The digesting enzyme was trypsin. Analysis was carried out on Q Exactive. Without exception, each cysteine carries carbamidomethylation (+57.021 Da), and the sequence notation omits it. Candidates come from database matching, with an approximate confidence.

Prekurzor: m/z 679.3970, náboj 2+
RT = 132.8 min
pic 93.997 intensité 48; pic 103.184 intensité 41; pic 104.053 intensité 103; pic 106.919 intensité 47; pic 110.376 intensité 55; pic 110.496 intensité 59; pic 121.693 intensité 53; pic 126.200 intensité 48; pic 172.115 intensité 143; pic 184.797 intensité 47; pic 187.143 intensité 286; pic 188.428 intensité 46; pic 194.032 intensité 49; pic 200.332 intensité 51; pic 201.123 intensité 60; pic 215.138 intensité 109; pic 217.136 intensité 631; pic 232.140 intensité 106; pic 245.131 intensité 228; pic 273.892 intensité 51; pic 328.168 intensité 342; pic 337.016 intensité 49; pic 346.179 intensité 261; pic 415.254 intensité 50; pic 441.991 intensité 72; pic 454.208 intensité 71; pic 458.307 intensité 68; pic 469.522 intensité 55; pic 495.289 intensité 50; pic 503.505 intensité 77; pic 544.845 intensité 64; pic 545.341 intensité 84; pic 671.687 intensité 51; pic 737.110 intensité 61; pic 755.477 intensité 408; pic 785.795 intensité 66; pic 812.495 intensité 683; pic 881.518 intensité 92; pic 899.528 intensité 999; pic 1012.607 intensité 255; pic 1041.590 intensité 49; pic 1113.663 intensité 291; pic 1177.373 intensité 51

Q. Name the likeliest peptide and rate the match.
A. MLTLSGPLSIIGR (confidence 99%)

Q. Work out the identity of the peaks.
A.
899.528,y9
812.495,y8
217.136,a2
755.477,y7
328.168,b3-H2O
1113.663,y11
187.143,int LT-CO
346.179,b3
1012.607,y10
245.131,b2
215.138,int LT
232.140,y2
104.053,immonium M
881.518,y9-H2O
545.341,y5
458.307,y4
201.123,int LS
415.254,int LTLS

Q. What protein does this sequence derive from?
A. Superoxide dismutase [Cu-Zn] (Cu-Zn-SOD, M9NZV8), residues 104 to 116 (other genes whose proteins hold it: 1).

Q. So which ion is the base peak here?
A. The identity of the m/z 899.528 peak is y9: the last 9 residues (SGPLSIIGR), charge 1+.

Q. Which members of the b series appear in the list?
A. b2 and b3.